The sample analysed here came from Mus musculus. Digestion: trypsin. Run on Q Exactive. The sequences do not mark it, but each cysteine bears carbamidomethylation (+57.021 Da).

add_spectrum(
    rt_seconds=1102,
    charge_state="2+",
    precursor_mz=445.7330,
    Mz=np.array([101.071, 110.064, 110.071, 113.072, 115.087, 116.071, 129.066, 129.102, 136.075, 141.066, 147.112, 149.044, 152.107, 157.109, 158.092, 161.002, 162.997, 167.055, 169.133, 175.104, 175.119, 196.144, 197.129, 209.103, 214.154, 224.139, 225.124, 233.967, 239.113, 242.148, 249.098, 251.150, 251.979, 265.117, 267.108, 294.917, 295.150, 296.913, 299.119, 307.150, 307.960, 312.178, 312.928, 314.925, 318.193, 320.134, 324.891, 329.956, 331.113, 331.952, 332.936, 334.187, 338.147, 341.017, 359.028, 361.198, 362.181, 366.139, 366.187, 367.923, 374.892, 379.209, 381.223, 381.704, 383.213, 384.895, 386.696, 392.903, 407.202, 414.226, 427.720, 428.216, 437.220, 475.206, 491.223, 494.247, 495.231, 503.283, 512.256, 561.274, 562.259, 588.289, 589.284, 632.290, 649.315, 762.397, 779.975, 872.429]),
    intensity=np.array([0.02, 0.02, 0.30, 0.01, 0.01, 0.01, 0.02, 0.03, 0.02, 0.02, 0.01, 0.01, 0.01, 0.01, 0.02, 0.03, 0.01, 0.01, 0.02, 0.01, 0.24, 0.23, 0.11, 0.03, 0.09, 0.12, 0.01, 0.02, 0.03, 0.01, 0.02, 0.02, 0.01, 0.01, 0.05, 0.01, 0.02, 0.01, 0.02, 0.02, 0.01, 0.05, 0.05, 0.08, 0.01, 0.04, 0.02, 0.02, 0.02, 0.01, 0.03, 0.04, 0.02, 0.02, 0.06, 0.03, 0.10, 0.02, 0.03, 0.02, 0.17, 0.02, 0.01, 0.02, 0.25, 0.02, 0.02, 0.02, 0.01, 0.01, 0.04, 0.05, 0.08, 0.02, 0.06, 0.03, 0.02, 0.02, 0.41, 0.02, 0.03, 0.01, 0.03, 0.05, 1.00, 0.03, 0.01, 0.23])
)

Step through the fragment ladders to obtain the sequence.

The precursor at m/z 445.7330 with charge 2+ has a neutral mass of 889.451 Da.

Series: y; read from: C-terminus; start: water plus a proton (19.018):
y1 175.119: +156.101 = R
y2 312.178: +137.059 = H
y3 383.213: +71.035 = A
y4 512.256: +129.043 = E
y5 649.315: +137.059 = H
y6 762.397: +113.082 = L/I
MH+ minus the last y ion: 128.06 = Q

For the b series, read from the N-terminus and start from a proton (1.007):
b2 242.148: +241.141 = tentatively L/I + Q, order unknown
b3 379.209: +137.061 = H

matched_peptide = QLHEAHR; calculated_mass = 889.452 Da. These steps cannot tell L from I.

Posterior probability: 99%
Interpreted peaks: 649.315 = y5 | 512.256 = y4 | 110.071 = immonium H | 383.213 = y3 | 175.119 = y1 | 224.139 = b2-H2O | 362.181 = b3-NH3 | 214.154 = a2 | 437.220 = p-NH3^2+ | 491.223 = b4-NH3 | 312.178 = y2 | 632.290 = y5-NH3 | 267.108 = HE internal | 320.134 = HEA-H2O internal | 762.397 = y6 | 562.259 = b5-NH3 | 239.113 = HE-CO internal | 209.103 = AH internal | 366.187 = y3-NH3 | 494.247 = y4-H2O | 361.198 = b3-H2O | 295.150 = y2-NH3 | 561.274 = b5-H2O | 379.209 = b3 | 101.071 = a1 | 338.147 = HEA internal | 158.092 = y1-NH3 | 495.231 = y4-NH3 | 249.098 = HE-H2O internal | 475.206 = HEAH internal | 381.704 = y6^2+ | 251.150 = LH internal | 242.148 = b2 | 157.109 = y1-H2O | 225.124 = b2-NH3